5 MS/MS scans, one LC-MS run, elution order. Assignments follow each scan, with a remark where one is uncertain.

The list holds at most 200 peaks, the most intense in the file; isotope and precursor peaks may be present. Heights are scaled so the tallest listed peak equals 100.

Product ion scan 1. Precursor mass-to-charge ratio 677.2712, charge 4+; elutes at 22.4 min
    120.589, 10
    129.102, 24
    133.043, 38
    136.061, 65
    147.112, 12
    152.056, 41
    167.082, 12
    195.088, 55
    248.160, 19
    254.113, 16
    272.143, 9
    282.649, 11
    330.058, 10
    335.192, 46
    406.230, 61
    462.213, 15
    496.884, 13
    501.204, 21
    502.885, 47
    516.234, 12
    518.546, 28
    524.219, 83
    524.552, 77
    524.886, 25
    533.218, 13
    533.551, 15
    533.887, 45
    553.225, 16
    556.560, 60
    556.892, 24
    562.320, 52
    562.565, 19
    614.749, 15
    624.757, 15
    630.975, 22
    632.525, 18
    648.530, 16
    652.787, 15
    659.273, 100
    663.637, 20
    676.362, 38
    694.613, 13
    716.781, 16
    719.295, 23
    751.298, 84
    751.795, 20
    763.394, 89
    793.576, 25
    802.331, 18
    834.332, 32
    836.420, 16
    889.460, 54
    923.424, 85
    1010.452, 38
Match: HGPSSSHM[Oxidation]HNTGADS[Phospho]PSC[Carbamidomethyl]SNGVASTK
Posterior probability: 55%
Close rivals: HGPS[Phospho]SSHM[Oxidation]HNTGADSPSC[Carbamidomethyl]SNGVASTK, 10%; HGPSSS[Phospho]HM[Oxidation]HNTGADSPSC[Carbamidomethyl]SNGVASTK, 10%; HGPSS[Phospho]SHM[Oxidation]HNTGADSPSC[Carbamidomethyl]SNGVASTK, 10%; something else, 15%
Precursor neutral mass: 2705.056 Da
Peaks accounted for for the first candidate: 147.112 -> y1+ | 248.160 -> y2+ | 335.192 -> y3+ | 406.230 -> y4+ | 562.320 -> y6+ | 763.394 -> y8+ | 923.424 -> y9+ | 462.213 -> y9++ | 1010.452 -> y10+ | 195.088 -> b2+ | 659.273 -> b13++ | 716.781 -> b14++ | 129.102 -> y1-H2O+ | 614.749 -> b12-H2O++ | 751.298 -> b15-H3PO4++ | 133.043 -> imm(C(cam)) | 751.795 -> b15-H3PO4++ isotope

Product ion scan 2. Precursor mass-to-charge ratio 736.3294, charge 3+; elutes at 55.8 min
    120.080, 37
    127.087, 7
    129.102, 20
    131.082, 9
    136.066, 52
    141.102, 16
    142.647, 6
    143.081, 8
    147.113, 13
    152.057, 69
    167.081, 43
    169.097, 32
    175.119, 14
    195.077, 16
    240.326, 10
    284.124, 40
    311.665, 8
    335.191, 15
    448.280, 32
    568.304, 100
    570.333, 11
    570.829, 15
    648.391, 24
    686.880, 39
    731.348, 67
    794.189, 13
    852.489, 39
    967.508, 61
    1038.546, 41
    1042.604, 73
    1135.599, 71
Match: AAS[Phospho]ADSTTEGTPADGFTVLSTK
Posterior probability: 30%
Close rivals: AASADS[Phospho]TTEGTPADGFTVLSTK, 25%; AASADSTT[Phospho]EGTPADGFTVLSTK, 15%; AASADST[Phospho]TEGTPADGFTVLSTK, 10%; something else, 20%
Precursor neutral mass: 2205.966 Da
Peaks accounted for for the first candidate: 147.113 -> y1+ | 335.191 -> y3+ | 448.280 -> y4+ | 648.391 -> y6+ | 852.489 -> y8+ | 967.508 -> y9+ | 1038.546 -> y10+ | 1135.599 -> y11+ | 568.304 -> y11++ | 143.081 -> b2+ | 129.102 -> y1-H2O+ | 141.102 -> int. PA-CO | 169.097 -> int. PA | 284.124 -> int. PAD | 120.080 -> imm(F)

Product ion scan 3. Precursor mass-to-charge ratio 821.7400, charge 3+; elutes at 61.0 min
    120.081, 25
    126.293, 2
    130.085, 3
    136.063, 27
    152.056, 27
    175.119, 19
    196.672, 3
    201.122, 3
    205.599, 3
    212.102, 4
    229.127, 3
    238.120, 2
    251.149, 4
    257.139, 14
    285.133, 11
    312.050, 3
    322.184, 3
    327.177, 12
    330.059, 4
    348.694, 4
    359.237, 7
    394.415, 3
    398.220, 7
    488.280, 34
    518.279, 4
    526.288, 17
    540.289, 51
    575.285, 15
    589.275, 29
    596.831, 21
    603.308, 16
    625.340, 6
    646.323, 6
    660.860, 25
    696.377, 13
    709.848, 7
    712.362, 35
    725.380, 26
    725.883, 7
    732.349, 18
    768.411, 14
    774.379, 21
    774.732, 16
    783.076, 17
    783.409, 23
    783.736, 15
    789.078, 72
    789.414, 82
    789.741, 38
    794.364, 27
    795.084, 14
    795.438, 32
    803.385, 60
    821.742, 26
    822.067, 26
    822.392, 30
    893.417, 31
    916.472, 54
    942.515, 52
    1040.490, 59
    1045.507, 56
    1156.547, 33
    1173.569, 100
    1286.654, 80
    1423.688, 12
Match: RTS[Phospho]AQVAVFHLQEIAEDELAR
Posterior probability: 65%
Close rivals: RT[Phospho]SAQVAVFHLQEIAEDELAR, 35%
Precursor neutral mass: 2462.198 Da
Peaks accounted for for the first candidate: 175.119 -> y1+ | 359.237 -> y3+ | 488.280 -> y4+ | 603.308 -> y5+ | 732.349 -> y6+ | 803.385 -> y7+ | 916.472 -> y8+ | 1045.507 -> y9+ | 1173.569 -> y10+ | 1286.654 -> y11+ | 712.362 -> y12++ | 893.417 -> b8+ | 1040.490 -> b9+ | 589.275 -> b10++ | 709.848 -> b12++ | 774.379 -> b13++ | 229.127 -> y2-NH3+ | 1156.547 -> y10-NH3+ | 327.177 -> b3-H3PO4+ | 625.340 -> b6-H3PO4+ | 696.377 -> b7-H3PO4+ | 348.694 -> b7-H3PO4++ | 795.438 -> b8-H3PO4+ | 942.515 -> b9-H3PO4+ | 540.289 -> b10-H3PO4++ | 596.831 -> b11-H3PO4++ | 660.860 -> b12-H3PO4++ | 725.380 -> b13-H3PO4++ | 789.078 -> precursor-H3PO4+++ | 251.149 -> int. HL | 257.139 -> int. FH-CO | 285.133 -> int. FH | 398.220 -> int. FHL | 120.081 -> imm(F) | 725.883 -> b13-H3PO4++ isotope | 789.414 -> precursor-H3PO4+++ isotope | 789.741 -> precursor-H3PO4+++ 2nd isotope

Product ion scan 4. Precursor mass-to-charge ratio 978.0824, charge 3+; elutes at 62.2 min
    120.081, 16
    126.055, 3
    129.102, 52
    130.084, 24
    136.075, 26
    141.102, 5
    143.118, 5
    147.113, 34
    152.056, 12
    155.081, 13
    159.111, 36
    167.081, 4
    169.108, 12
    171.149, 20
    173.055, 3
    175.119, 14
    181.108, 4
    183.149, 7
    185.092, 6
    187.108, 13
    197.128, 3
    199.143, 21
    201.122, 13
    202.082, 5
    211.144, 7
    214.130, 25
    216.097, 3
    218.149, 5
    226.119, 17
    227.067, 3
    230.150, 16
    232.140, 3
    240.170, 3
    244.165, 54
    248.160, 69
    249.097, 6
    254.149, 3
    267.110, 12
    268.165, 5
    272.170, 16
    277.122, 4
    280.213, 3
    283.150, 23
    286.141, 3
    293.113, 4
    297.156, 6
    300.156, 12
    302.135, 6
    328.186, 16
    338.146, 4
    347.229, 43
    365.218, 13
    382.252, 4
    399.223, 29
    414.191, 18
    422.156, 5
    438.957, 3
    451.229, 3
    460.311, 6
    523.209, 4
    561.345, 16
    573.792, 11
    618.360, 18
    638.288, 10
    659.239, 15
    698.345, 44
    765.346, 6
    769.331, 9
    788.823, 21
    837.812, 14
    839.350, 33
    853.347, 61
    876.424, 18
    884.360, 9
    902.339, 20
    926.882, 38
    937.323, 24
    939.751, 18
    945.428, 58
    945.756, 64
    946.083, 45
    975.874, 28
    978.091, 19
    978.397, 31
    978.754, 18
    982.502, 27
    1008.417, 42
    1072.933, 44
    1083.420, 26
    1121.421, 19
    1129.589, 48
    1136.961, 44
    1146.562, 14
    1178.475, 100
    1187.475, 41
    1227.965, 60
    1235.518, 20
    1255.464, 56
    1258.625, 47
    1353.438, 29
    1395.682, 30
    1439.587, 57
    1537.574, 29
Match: RGS[Phospho]MFYDEDGDLAHEFYEETIVTK
Posterior probability: 99%
Share of listed intensity explained: 64%
Cleavages seen: 13 of 23
Precursor neutral mass: 2931.225 Da
Peaks accounted for: 147.113 -> y1+ | 248.160 -> y2+ | 347.229 -> y3+ | 460.311 -> y4+ | 982.502 -> y8+ | 1129.589 -> y9+ | 1258.625 -> y10+ | 1395.682 -> y11+ | 698.345 -> y11++ | 876.424 -> y15++ | 214.130 -> b2+ | 659.239 -> b5+ | 937.323 -> b7+ | 1353.438 -> b11+ | 1537.574 -> b13+ | 837.812 -> b14++ | 902.339 -> b15++ | 975.874 -> b16++ | 129.102 -> y1-H2O+ | 130.084 -> y1-NH3+ | 230.150 -> y2-H2O+ | 283.150 -> b3-H3PO4+ | 414.191 -> b4-H3PO4+ | 839.350 -> b7-H3PO4+ | 1083.420 -> b9-H3PO4+ | 1255.464 -> b11-H3PO4+ | 1439.587 -> b13-H3PO4+ | 788.823 -> b14-H3PO4++ | 853.347 -> b15-H3PO4++ | 926.882 -> b16-H3PO4++ | 1008.417 -> b17-H3PO4++ | 1072.933 -> b18-H3PO4++ | 1227.965 -> b20-H2O++ | 945.428 -> precursor-H3PO4+++ | 173.055 -> int. DG | 201.122 -> int. VT | 249.097 -> int. HE-H2O | 267.110 -> int. HE | 286.141 -> int. GDL | 293.113 -> int. YE | 300.156 -> int. DLA | 338.146 -> int. AHE | 422.156 -> int. YEE | 451.229 -> int. LAHE | 120.081 -> imm(F) | 136.075 -> imm(Y) | 945.756 -> precursor-H3PO4+++ isotope | 946.083 -> precursor-H3PO4+++ 2nd isotope

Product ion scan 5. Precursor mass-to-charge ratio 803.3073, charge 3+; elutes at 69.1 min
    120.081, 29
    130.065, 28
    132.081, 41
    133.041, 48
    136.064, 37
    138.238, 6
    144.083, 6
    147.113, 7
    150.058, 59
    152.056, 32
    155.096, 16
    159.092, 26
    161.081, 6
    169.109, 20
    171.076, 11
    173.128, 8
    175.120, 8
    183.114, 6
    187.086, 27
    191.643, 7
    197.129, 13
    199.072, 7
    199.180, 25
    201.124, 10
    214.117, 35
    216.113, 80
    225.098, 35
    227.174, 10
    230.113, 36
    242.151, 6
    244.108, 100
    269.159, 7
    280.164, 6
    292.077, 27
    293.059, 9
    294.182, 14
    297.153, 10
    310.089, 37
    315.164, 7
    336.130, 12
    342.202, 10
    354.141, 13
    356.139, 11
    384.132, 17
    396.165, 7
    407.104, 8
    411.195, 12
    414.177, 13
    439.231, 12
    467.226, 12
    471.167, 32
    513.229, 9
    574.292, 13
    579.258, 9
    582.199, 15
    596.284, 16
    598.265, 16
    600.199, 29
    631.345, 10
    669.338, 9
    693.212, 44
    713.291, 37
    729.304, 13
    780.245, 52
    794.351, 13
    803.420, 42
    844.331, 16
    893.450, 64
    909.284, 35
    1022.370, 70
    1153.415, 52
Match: GWSTSENS[Phospho]LNVMLESHMDC[Carbamidomethyl]M
Posterior probability: 50%
Close rivals: GWS[Phospho]TSENSLNVMLESHMDC[Carbamidomethyl]M, 20%; GWSTS[Phospho]ENSLNVMLESHMDC[Carbamidomethyl]M, 10%; GWST[Phospho]SENSLNVMLESHMDC[Carbamidomethyl]M, 10%
Precursor neutral mass: 2406.900 Da
Peaks accounted for for the first candidate: 150.058 -> y1+ | 310.089 -> y2+ | 693.212 -> y5+ | 780.245 -> y6+ | 909.284 -> y7+ | 1022.370 -> y8+ | 1153.415 -> y9+ | 244.108 -> b2+ | 292.077 -> y2-H2O+ | 407.104 -> y3-H2O+ | 414.177 -> b4-H2O+ | 216.113 -> a2+ | 336.130 -> int. ESH-H2O | 354.141 -> int. ESH | 356.139 -> int. SHM | 384.132 -> int. HMD | 467.226 -> int. LESH | 471.167 -> int. SHMD | 133.041 -> imm(C(cam)) | 159.092 -> imm(W)

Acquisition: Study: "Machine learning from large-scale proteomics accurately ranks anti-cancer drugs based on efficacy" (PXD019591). organism=Homo sapiens. Sample conditions: material: cancer cell line. Proteolysis was carried out with trypsin. The instrument used was Q Exactive Plus.